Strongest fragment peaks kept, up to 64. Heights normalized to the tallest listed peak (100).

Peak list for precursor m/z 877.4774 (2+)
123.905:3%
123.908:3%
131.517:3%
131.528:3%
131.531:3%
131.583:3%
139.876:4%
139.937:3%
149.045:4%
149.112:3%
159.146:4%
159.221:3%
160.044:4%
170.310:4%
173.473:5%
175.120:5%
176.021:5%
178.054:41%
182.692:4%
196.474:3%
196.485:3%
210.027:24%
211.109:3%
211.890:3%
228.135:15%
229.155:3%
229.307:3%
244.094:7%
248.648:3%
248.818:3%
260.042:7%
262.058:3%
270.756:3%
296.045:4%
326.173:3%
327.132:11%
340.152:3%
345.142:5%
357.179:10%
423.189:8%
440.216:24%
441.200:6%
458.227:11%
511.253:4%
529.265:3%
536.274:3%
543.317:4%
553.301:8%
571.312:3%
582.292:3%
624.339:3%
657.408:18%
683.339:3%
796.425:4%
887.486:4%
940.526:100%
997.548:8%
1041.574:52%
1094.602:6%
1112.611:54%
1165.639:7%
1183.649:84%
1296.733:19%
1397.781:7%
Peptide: LNETIAATPADQAALVR
Match probability: 99%
Calculated monoisotopic mass: 1752.9370 Da; Error: +1.8 ppm; Observed mass: 1752.940 Da; Stretches of unproven order: L1-N2, P9-D11, Q12-V16
Peak labels: y9 = 940.526, y12 = 1183.649, y11 = 1112.611, y10 = 1041.574, b4-H2O = 440.216, y13 = 1296.733, y6 = 657.408, b2 = 228.135, b4 = 458.227, int. NET-H2O = 327.132, b3 = 357.179, b5-H2O = 553.301, y12-H2O = 1165.639, y14 = 1397.781, int. NE = 244.094, b4-NH3 = 441.200, y11-H2O = 1094.602, int. NET = 345.142, y1 = 175.120, a5 = 543.317, b8-H2O = 796.425, b5 = 571.312, b2-NH3 = 211.109, b3-NH3 = 340.152, b6-H2O = 624.339

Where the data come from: Organism of origin: Candidatus Kuenenia stuttgartensis. Experimental condition: run type: fraction series; strain: CSTR1; material: cell extract; extract: size exclusion fraction F17 (0.5 mL); fraction: F17. The proteins had been digested by trypsin. The fragmentation method was HCD, and the measurements were made on Orbitrap Fusion.